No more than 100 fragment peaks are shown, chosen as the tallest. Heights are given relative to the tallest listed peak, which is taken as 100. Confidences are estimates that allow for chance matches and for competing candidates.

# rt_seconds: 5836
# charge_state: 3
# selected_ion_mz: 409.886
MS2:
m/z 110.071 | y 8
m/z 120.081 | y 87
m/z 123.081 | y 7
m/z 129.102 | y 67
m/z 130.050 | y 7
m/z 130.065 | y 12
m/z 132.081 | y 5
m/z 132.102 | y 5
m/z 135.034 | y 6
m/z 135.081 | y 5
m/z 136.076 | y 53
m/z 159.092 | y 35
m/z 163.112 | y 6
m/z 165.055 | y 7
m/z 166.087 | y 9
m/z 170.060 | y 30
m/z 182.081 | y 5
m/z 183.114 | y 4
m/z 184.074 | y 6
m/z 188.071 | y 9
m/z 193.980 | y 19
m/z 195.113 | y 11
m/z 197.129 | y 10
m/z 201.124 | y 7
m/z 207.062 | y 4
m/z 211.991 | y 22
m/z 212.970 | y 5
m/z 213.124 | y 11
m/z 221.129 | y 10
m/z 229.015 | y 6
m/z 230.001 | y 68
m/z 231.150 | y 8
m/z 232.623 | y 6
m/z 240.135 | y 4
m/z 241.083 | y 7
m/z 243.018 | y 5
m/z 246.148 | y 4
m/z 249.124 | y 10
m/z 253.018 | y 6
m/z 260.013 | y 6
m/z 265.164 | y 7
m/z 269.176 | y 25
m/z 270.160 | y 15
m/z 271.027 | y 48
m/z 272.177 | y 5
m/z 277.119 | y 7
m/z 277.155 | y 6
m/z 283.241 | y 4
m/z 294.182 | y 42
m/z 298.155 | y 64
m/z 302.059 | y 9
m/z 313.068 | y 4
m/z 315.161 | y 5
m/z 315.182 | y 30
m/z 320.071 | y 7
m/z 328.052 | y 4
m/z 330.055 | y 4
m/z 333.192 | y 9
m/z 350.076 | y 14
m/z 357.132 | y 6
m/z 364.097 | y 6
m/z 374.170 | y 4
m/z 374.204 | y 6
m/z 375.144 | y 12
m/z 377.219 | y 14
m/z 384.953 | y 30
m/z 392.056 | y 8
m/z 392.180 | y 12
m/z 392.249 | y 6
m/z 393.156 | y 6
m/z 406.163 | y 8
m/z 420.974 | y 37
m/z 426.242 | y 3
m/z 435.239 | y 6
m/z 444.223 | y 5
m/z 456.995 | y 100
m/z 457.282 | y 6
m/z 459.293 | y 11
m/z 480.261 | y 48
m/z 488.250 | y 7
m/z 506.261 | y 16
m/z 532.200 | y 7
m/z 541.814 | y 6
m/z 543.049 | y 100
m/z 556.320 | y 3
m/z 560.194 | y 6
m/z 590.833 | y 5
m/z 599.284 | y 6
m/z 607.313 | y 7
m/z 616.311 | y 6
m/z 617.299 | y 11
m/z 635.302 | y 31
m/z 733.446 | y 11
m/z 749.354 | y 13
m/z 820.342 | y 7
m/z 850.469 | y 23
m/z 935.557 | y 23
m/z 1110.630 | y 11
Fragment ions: imm F = 120.081, imm W = 159.092, y1+ = 166.087, b2-NH3+ = 213.124, y2-NH3+ = 277.155, y2+ = 294.182, b3+ = 377.219, internal-FEE = 406.163, y3+ = 480.261, b4-H2O+ = 488.250, b4+ = 506.261, a5+ = 607.313, b5-H2O+ = 617.299, b5+ = 635.302
Suggested sequence: KTFEEIWKF
Certainty: confident
Mods: none
Molecular formula: C61H86N12O15
Intensity explained: 21%
Bonds covered: 6 of 8
Organism: Homo sapiens
Observed mass: 1226.636 Da
Order not shown by the fragments: K1-F3

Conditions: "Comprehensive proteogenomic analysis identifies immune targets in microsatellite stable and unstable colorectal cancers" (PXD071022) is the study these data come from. Taxon: Homo sapiens. Conditions of this sample: material: primary tumor tissue (colon); clinical group: colorectal adenocarcinoma; extract: HLA class I peptides (W6/32 immunoprecipitation). The peptides were measured without protease digestion. Acquisition instrument: Orbitrap Ascend.